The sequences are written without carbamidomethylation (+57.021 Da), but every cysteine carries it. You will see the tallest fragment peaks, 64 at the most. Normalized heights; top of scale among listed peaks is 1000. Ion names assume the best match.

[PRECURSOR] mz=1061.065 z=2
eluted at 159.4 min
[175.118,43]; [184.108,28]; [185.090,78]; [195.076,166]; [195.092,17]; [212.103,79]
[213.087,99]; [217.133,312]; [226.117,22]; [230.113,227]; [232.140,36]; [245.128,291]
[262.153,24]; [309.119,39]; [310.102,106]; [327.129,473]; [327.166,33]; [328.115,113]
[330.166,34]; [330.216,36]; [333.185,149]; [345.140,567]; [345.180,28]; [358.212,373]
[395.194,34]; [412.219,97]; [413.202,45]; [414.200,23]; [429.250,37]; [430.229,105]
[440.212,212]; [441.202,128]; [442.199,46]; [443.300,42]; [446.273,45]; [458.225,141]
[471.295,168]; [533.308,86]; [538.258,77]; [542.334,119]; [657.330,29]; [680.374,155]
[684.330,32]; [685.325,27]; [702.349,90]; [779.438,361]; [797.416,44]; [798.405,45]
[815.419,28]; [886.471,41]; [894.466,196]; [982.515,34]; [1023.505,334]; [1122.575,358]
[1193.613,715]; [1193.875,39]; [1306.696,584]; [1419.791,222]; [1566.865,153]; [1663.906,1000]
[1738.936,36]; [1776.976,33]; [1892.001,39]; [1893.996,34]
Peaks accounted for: 175.118 -> y1; 212.103 -> b2-H2O; 213.087 -> b2-NH3; 217.133 -> internal PF-CO; 230.113 -> b2; 232.140 -> y2; 245.128 -> internal PF; 327.129 -> b3-H2O; 328.115 -> b3-NH3; 330.166 -> internal TDL; 333.185 -> y3; 345.140 -> b3; 358.212 -> internal LPF; 429.250 -> y4-NH3; 430.229 -> a4; 440.212 -> b4-H2O; 441.202 -> b4-NH3; 446.273 -> y4; 458.225 -> b4; 471.295 -> internal LPFL; 533.308 -> y5; 538.258 -> b5-NH3; 542.334 -> internal PFLLA; 680.374 -> y6; 684.330 -> b6-H2O; 685.325 -> b6-NH3; 702.349 -> b6; 779.438 -> y7; 797.416 -> b7-H2O; 798.405 -> b7-NH3; 815.419 -> b7; 894.466 -> y8; 982.515 -> b9-NH3; 1023.505 -> y9; 1122.575 -> y10; 1193.613 -> y11; 1306.696 -> y12; 1419.791 -> y13; 1566.865 -> y14; 1663.906 -> y15; 1776.976 -> y16; 1892.001 -> y17
Sequences that fit: {"QTDLPFLLAVEDVFSITGR": 0.99}
Mods: none
Chemical formula: C97H153N23O30
Matched intensity: 89%
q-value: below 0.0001
Neutral mass: 2120.115 Da
Order not fixed by the main ion series: Q1-T2

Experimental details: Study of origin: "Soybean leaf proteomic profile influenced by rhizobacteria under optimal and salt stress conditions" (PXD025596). Sample origin: Glycine max. Leaf protein extracted with a plant total protein kit after methanol/acetone washes, tryptic digestion, shotgun LC-MS/MS on Orbitrap, Mascot search against soybean RefSeq. The proteins had been digested by trypsin. The data come from Q Exactive HF.